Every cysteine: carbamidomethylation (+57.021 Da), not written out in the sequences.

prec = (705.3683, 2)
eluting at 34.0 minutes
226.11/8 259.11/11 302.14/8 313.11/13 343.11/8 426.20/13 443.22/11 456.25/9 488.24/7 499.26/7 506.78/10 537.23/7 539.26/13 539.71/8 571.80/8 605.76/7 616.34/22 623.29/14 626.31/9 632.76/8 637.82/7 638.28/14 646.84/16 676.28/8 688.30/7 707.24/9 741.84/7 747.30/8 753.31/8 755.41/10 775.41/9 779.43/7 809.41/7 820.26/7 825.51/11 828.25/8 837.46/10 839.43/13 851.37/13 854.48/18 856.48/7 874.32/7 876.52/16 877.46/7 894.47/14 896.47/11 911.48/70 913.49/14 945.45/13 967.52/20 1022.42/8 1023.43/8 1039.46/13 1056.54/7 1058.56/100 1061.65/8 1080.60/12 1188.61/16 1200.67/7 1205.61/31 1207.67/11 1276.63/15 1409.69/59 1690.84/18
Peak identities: 259.11 b(3) | 313.11 b(4)-NH3 | 426.20 b(5)-NH3 | 443.22 b(5) | 456.25 b(10)++ | 499.26 y(4) | 637.82 b(13)-H2O++ | 646.84 b(13)++ | 755.41 b(8) | 837.46 b(9)-NH3 | 839.43 y(8) | 854.48 b(9) | 894.47 b(10)-NH3 | 911.48 b(10) | 967.52 y(9) | 1058.56 b(11) | 1080.60 y(10) | 1188.61 b(12)-NH3 | 1205.61 b(12)
Interpretation: SNGALKPSVGFFSV
Estimated confidence: confident
Mods: none | Calculated monoisotopic mass: 1408.7351 Da | Mass error: -9.2 ppm | Protein: Glucose-methanol-choline oxidoreductase N-terminal domain-containing protein (PDIGIT_LOCUS13166, A0A9W4UQ24) | Taxon: Periconia digitata | Measured neutral mass: 1408.722 Da | Peptide ends: one end was not made by the enzyme | Order taken from the database: S1-G3, P7-S8

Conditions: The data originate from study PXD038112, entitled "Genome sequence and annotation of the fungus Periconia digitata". Sampled organism(s): Periconia digitata. The sample: strain: Y3 (CNCM I-4278); material: mycelium. Peptides were produced with trypsin as the protease. MS instrument: timsTOF Pro.